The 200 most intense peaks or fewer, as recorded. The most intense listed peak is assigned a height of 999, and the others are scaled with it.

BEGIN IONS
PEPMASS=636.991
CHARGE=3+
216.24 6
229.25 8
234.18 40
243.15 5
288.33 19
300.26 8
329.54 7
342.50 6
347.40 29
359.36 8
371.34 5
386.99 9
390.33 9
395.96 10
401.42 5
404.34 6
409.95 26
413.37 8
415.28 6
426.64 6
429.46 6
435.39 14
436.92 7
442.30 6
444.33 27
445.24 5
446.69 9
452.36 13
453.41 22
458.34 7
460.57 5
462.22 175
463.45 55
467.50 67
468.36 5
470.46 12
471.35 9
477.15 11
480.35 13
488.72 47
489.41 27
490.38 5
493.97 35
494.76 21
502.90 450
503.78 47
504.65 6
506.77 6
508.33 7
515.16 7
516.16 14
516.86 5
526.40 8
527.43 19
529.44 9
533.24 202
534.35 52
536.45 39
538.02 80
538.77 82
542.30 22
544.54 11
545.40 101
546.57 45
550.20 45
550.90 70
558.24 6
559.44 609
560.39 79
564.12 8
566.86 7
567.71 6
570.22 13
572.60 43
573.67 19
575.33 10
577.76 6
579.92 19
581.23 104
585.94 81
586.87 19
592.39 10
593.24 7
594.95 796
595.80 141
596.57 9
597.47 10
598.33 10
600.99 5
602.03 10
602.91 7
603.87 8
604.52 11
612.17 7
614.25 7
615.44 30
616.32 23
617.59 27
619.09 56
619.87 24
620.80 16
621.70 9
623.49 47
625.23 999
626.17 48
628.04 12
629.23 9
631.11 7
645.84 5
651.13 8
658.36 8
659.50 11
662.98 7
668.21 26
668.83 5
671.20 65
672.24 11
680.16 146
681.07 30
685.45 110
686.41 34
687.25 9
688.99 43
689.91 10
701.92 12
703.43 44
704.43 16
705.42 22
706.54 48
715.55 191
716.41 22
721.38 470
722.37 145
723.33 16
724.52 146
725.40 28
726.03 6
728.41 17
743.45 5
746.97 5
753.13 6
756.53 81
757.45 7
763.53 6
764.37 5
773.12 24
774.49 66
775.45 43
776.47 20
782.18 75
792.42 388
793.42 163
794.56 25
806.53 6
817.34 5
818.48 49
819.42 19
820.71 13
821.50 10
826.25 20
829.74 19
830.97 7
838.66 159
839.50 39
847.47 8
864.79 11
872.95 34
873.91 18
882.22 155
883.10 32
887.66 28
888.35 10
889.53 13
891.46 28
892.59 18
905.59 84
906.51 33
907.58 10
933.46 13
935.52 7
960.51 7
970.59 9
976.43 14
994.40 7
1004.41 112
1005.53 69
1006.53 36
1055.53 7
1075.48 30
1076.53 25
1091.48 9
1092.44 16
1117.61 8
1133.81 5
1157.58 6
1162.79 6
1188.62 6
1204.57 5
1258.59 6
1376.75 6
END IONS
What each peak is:
y2	234.18
y4	462.22
y5	533.24
y7	721.38
y8	792.42
y9	905.59
y9^2	453.41
y10^2	488.72
b6	705.42
b7	818.48
b9	1004.41
b9^2	502.90
b10^2	559.44
b11^2	594.95
b13^2	688.99
b14^2	724.52
b16^2	838.66
b17^2	882.22
y7-H2O	703.43
b11-H2O^2	585.94
b14-H2O^2	715.55
b13-H2O^2 or b13-NH3^2	680.16
y5 M+1	534.35
y7-H2O M+1	704.43
y7 M+1	722.37
y8 M+1	793.42
b7 M+1	819.42
y9 M+1	906.51
b9 M+1	1005.53
Sequence: M[+15.9949]NKSDLIDAIASTADLSK [0.99]
Bonds covered: 10 of 17
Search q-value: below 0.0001
Neutral mass: 1907.951 Da

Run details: Organisms in this study: Bathymodiolus thermophilus and Bathymodiolus azoricus. Sample conditions: material: gill tissue. Enzymatic digestion was performed using trypsin. MS2 resolution: low (0.5 m/z tolerance).